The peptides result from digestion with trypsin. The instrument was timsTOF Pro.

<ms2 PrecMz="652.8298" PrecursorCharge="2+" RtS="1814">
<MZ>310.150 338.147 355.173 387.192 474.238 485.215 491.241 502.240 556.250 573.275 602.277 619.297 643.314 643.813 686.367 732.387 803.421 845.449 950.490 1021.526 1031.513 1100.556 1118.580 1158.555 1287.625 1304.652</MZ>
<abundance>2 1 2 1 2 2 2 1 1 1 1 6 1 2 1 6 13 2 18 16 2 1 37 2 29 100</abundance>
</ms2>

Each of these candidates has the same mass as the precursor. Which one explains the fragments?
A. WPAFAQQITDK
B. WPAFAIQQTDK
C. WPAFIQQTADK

Which one? B, WPAFAIQQTDK. Matched b and y ions stand at 9 for A, 13 for B and 7 for C.

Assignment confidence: 99%
Fragment annotation:
- 491.241: y4
- 619.297: y5
- 310.150: y5^2
- 732.387: y6
- 803.421: y7
- 950.490: y8
- 1021.526: y9
- 1118.580: y10
- 355.173: b3
- 502.240: b4
- 573.275: b5
- 686.367: b6
- 1158.555: b10
- 602.277: y5-NH3
- 1100.556: y10-H2O
- 1304.652: precursor